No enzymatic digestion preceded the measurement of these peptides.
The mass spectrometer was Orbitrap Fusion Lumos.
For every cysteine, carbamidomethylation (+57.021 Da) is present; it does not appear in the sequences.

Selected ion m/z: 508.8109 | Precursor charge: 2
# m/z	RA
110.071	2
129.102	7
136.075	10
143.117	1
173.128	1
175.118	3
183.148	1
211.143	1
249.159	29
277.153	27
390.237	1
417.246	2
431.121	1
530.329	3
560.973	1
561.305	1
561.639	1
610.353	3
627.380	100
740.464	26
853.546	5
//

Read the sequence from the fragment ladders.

Since the precursor at m/z 508.8109 has charge 2+, its neutral mass is 1015.607 Da.

y ions read from the C-terminal end; the starting point is water plus a proton (19.018):
y1 175.118: +156.100 = R
y3 417.246: +242.128 = a gap that may be E + L/I, or K + N (this step gives no order)
y4 530.329: +113.083 = L/I
y5 627.380: +97.051 = P
y6 740.464: +113.084 = L/I
y7 853.546: +113.082 = L/I
Taking the last y ion from MH+ leaves 163.07 = Y

From a start of one proton (1.007), the b ions read from the N-terminal end:
b2 277.153: +276.146 = a gap that may be L/I + Y (this step gives no order)
b3 390.237: +113.084 = L/I

These singly charged ions give only part of the sequence: YLLPL{242.128}R. Any L could be I.

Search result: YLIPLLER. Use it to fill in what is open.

LE weighs 242.127, for the gap of 242.128.
Its calculated mass is 1015.607 Da, and the precursor gives 1015.607.

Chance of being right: 0.99
Marked peaks:
y1 175.118
y3 417.246
y4 530.329
y5 627.380
y6 740.464
y7 853.546
b2 277.153
b3 390.237
y5-NH3 610.353
a2 249.159
internal IP-CO 183.148
internal IP 211.143
imm Y 136.075